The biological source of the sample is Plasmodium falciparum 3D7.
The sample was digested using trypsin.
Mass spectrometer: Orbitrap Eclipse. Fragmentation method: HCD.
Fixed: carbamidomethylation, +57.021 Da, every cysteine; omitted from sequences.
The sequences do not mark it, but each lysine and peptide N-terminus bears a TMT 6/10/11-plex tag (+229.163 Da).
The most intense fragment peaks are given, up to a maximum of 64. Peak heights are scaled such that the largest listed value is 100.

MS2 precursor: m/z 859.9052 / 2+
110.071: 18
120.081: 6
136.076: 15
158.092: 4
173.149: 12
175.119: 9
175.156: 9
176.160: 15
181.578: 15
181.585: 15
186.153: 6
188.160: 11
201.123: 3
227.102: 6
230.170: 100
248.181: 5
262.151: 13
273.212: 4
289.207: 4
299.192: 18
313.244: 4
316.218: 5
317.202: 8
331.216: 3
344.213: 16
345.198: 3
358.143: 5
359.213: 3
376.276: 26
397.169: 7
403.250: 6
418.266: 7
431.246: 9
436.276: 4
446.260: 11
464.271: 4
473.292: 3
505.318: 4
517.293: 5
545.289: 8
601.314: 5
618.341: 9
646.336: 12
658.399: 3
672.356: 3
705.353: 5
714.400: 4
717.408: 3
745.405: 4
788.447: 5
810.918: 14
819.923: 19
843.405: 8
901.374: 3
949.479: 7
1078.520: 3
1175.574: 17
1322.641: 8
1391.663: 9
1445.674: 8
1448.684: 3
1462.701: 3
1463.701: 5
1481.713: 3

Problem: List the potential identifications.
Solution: S[Phospho]FPEMLAATAESR
Match probability: 0.99

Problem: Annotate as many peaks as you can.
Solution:
mz,ion
175.119,y1
262.151,y2
705.353,y7
949.479,y9
1078.520,y10
1175.574,y11
1322.641,y12
397.169,b1
901.374,b5
158.092,y1-NH3
446.260,b2-H3PO4
672.356,b4-H3PO4
810.918,p-H3PO4^2
120.081,immonium F
230.170,cleaved tag

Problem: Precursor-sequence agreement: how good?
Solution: The m/z calculates to 859.9047, so the error is +0.5 ppm.